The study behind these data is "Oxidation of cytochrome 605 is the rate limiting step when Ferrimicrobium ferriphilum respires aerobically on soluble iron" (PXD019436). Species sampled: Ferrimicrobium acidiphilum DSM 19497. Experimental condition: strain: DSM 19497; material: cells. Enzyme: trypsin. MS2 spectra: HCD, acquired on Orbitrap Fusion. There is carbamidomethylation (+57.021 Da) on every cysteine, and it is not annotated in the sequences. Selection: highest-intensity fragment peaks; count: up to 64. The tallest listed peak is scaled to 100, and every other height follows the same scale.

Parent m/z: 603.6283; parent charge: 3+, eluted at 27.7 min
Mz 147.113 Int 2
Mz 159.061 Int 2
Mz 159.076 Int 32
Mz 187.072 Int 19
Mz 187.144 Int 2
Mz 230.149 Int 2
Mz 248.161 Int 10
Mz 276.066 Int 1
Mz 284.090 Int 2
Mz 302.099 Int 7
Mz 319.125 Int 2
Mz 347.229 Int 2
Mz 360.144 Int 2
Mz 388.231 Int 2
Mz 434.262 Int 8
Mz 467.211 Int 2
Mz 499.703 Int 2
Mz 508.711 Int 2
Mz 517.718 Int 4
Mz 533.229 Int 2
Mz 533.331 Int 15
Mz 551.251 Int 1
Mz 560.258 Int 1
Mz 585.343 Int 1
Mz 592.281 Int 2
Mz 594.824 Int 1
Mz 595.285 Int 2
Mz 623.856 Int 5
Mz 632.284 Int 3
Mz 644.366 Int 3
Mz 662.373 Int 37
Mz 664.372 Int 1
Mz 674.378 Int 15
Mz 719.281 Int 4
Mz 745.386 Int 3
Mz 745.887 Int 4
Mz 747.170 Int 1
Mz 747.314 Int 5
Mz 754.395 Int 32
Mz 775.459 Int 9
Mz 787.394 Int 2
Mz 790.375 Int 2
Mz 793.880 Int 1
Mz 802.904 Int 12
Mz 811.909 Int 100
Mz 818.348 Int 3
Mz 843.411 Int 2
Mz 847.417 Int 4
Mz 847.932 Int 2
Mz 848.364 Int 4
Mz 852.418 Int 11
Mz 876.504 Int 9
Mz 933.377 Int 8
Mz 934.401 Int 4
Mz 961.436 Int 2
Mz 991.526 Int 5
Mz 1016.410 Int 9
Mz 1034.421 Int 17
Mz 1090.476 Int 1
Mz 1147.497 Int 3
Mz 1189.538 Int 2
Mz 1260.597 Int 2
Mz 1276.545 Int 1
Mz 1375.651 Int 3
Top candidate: DADCTRVDTIEVSVTK
Confidence: 99%
Close rivals: n/a
Modifications: only the fixed ones | Calculated mass: 1807.8622 Da | Error: +0.5 ppm | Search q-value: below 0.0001 | Neutral mass: 1807.863 Da
Assigned peaks:
147.113  y1
248.161  y2
347.229  y3
434.262  y4
533.331  y5
662.373  y6
775.459  y7
388.231  y7^2+
876.504  y8
991.526  y9
623.856  y11^2+
674.378  y12^2+
754.395  y13^2+
811.909  y14^2+
187.072  b2
302.099  b3
719.281  b6
360.144  b6^2+
818.348  b7
933.377  b8
1034.421  b9
517.718  b9^2+
1147.497  b10
1276.545  b11
230.149  y2-18
644.366  y6-18
745.386  y13-18^2+
745.887  y13-17^2+
802.904  y14-18^2+
284.090  b3-18
1016.410  b9-18
508.711  b9-18^2+
159.076  a2
276.066  internal DC